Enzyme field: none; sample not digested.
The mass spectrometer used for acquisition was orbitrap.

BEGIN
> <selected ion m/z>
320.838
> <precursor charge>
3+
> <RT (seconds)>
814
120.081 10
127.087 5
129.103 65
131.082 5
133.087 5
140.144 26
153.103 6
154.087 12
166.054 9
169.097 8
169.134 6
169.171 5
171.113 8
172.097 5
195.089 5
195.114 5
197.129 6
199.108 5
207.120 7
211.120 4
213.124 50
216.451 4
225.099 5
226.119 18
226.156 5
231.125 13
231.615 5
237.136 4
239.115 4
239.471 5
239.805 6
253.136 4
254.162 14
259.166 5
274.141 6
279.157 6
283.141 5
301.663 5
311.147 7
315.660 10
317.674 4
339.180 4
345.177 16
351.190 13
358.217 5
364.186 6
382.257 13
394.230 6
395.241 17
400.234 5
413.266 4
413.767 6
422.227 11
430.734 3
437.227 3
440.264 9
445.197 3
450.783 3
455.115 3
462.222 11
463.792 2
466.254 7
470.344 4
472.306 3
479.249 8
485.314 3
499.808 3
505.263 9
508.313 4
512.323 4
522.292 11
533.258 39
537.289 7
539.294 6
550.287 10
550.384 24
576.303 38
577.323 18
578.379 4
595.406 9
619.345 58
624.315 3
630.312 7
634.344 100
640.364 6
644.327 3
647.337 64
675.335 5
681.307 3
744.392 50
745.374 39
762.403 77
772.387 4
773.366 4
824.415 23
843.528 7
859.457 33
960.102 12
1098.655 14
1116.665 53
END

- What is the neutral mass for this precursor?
  The calculation (m/z − 1.00728) × 3 returns 959.492 Da.

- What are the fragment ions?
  {"171.113": "a2", "195.114": "y2-H2O", "199.108": "b2", "213.124": "y2", "283.141": "int(PQG)", "317.674": "y6(2+)", "339.180": "b6(2+)", "351.190": "int(GHR)", "422.227": "int(GHRA)", "440.264": "y4", "479.249": "int(QGHR)", "576.303": "int(PQGHR)", "577.323": "y5", "634.344": "y6", "647.337": "int(PQGHRA)", "745.374": "y7-NH3", "762.403": "y7", "859.457": "y8"}

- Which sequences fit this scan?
  1) TPQGHRAPP, 0.99

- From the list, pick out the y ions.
  y2, y4, y5, y6, y7 and y8.

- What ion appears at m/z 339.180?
  Identity of m/z 339.180: b6(2+) - the first 6 residues (TPQGHR), charge 2+.